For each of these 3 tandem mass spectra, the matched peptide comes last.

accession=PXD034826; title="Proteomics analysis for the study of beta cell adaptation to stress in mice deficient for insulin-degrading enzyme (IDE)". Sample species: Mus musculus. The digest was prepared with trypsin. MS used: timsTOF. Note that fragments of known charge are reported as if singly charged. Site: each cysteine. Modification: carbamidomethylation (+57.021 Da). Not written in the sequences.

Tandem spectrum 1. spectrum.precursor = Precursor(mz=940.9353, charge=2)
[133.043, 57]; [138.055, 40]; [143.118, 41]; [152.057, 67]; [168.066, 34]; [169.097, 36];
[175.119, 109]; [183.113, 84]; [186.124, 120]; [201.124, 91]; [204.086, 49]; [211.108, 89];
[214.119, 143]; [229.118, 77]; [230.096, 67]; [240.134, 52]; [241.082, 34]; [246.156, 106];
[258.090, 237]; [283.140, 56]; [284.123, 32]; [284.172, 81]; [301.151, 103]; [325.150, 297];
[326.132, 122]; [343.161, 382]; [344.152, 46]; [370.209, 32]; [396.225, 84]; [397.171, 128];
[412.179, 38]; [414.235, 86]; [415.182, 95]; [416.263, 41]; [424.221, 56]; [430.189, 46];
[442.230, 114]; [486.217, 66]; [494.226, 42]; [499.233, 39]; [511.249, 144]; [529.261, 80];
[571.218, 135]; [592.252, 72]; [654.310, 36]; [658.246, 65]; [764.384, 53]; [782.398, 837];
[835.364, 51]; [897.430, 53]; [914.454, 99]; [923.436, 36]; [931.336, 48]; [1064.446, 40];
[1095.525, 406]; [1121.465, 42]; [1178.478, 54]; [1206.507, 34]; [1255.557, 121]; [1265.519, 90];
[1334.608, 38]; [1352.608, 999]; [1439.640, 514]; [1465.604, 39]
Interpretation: EVNVSPCPTDPCQLHK - very strong, 99%
Backbone bonds with an ion: 9 of 15
Measured neutral mass: 1879.856 Da
Ion assignments:
133.043 → C(cam) immonium
186.124 → internal-VN-CO
201.124 → a2+
211.108 → b2-H2O+
214.119 → internal-VN
229.118 → b2+
230.096 → internal-PC-CO
258.090 → internal-PC
283.140 → internal-NVS-H2O
284.172 → y2+
301.151 → internal-NVS
325.150 → b3-H2O+
326.132 → b3-NH3+
343.161 → b3+
414.235 → a4+
424.221 → b4-H2O+
442.230 → b4+
499.233 → internal-PCQL
511.249 → b5-H2O+
529.261 → b5+
571.218 → internal-PCPTD
782.398 → y6+
897.430 → y7+
1095.525 → y9+
1255.557 → y10+
1334.608 → y11-H2O+
1352.608 → y11+
1439.640 → y12+

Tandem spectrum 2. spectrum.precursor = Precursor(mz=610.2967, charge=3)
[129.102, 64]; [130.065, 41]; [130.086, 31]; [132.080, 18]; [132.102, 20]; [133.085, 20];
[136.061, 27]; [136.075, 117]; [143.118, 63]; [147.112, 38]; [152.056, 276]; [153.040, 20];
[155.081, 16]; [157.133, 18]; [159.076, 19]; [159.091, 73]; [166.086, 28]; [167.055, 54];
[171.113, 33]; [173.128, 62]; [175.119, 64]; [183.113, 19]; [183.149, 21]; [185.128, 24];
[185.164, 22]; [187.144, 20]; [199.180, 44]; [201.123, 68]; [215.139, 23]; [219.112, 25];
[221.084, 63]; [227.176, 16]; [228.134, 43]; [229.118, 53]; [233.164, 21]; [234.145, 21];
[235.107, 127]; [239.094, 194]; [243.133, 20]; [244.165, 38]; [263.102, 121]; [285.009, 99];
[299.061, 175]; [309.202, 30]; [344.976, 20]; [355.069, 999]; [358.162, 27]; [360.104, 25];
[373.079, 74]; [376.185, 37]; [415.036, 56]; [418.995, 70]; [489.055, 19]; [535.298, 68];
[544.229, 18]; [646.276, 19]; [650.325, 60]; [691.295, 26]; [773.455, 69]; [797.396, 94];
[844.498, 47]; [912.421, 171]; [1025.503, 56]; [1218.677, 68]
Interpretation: FADDELIIDFDNFVR - strong, 90%
Backbone bonds with an ion: 8 of 14
Measured neutral mass: 1827.868 Da
Ion assignments:
175.119 → y1+
219.112 → b2+
535.298 → y4+
650.325 → y5+
691.295 → b6+
797.396 → y6+
912.421 → y7+
1025.503 → y8+

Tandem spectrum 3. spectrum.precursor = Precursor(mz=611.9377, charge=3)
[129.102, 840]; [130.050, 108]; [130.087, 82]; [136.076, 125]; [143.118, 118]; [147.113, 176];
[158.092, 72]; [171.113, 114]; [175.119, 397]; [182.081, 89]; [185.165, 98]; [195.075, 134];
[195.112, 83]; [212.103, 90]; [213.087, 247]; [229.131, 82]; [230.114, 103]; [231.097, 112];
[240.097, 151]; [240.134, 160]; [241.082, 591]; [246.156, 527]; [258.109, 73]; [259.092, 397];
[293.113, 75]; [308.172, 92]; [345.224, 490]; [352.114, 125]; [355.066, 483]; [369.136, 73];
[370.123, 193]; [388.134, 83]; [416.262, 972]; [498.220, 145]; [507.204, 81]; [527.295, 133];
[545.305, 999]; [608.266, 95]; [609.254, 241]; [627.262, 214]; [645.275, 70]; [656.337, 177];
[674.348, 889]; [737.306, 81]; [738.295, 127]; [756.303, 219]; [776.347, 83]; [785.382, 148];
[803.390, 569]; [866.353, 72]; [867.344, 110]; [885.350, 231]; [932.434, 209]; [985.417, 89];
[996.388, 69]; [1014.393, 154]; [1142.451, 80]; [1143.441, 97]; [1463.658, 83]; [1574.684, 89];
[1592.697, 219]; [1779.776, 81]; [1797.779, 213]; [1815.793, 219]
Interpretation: QEEKEEEEEEEAVAR - very strong, 99%
Backbone bonds with an ion: 9 of 14
Measured neutral mass: 1832.791 Da
Ion assignments:
143.118 → internal-AV-CO
158.092 → y1-NH3+
171.113 → internal-AV
175.119 → y1+
229.131 → y2-NH3+
230.114 → a2+
231.097 → internal-EE-CO
240.097 → b2-H2O+
241.082 → b2-NH3+
246.156 → y2+
258.109 → b2+
259.092 → internal-EE
345.224 → y3+
370.123 → b3-NH3+
388.134 → internal-EEE
416.262 → y4+
498.220 → b4-NH3+
507.204 → b8-H2O++
527.295 → y5-H2O+
545.305 → y5+
627.262 → b5-NH3+
656.337 → y6-H2O+
674.348 → y6+
756.303 → b6-NH3+
785.382 → y7-H2O+
803.390 → y7+
885.350 → b7-NH3+
932.434 → y8+
1014.393 → b8-NH3+
1142.451 → b9-H2O+
1143.441 → b9-NH3+